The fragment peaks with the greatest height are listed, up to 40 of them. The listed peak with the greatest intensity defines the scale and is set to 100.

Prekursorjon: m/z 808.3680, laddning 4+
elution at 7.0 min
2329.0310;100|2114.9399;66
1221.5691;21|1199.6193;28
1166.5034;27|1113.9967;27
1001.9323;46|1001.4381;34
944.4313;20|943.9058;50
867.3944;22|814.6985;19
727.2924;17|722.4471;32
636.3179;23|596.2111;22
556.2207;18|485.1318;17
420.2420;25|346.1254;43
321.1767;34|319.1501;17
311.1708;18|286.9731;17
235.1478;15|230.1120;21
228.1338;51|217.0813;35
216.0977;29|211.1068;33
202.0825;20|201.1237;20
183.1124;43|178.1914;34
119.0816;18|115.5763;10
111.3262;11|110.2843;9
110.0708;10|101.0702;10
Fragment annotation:
- 321.1767: y3 +SSK
- 420.2420: y4 +V
- 636.3179: y6 +SE
- 1199.6193: y11
- 943.9058: y17++
- 1001.4381: y18++ +D
- 2114.9399: y19 +L
- 228.1338: b2 +LN
- 211.1068: b2-NH3
- 556.2207: b5-NH3
- 346.1254: int. SEE
- 101.0702: imm. Q
- 110.0708: imm. H
- 1001.9323: y18++ 13C
Interpretation: LNSEEVTQSQLDSC(cam)TSHDGHQQLSEVSSK (0.90)
Elemental formula: C129H208N40O55S
Monoisotopic mass: 3229.4429 Da
Mass error: -0.0 ppm
Backbone bonds with an ion: 8 of 28
Residues the ladder does not order: L1-N2, S3-Q10, S13-D18, G19-L23, S24-E25, S27-K29

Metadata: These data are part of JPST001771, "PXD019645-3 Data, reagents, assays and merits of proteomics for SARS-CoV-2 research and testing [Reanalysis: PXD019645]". The sample: material: cells. Digestion protease: trypsin. The data come from Orbitrap Fusion Lumos.